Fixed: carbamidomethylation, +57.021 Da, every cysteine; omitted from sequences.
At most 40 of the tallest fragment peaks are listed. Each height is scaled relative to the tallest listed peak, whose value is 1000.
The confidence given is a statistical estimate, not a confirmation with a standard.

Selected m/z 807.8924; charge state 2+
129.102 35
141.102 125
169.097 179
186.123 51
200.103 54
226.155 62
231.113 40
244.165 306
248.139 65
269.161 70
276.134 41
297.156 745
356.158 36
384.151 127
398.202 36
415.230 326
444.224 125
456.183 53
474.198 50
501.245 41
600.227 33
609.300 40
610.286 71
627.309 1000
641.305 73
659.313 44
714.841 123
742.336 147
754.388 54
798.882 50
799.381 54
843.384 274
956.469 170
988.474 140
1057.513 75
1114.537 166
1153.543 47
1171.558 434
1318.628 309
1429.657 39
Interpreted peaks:
244.165  y2
415.230  y4
627.309  y6
742.336  y7
843.384  y8
956.469  y9
1057.513  y10
1114.537  y11
1171.558  y12
1318.628  y13
169.097  b2
297.156  b3
444.224  b4
501.245  b5
659.313  b7
988.474  b10
129.102  y1-H2O
226.155  y2-H2O
398.202  y4-NH3
609.300  y6-H2O
610.286  y6-NH3
1153.543  y12-H2O
1429.657  y14-NH3
714.841  y14-H2O 2+
641.305  b7-H2O
754.388  b8-H2O
141.102  a2
269.161  a3
798.882  p-H2O 2+
799.381  p-NH3 2+
200.103  internal AQ
248.139  internal QF-CO
276.134  internal QF
384.151  internal PDGN
Possible peptides:
  PAQFGGTLTDPDGNPK (confidence 0.99)
Mods: none
Elemental formula: C70H107N19O25
Calculated mass: 1613.7686 Da
Mass error: +1.1 ppm
Share of listed intensity explained: 96%
From protein: SEC14-like protein 3 (SEC14L3, Q9UDX4)
Taxon: Homo sapiens
Measured neutral mass: 1613.770 Da

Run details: The analysed material came from Homo sapiens. How were the ions fragmented? By HCD.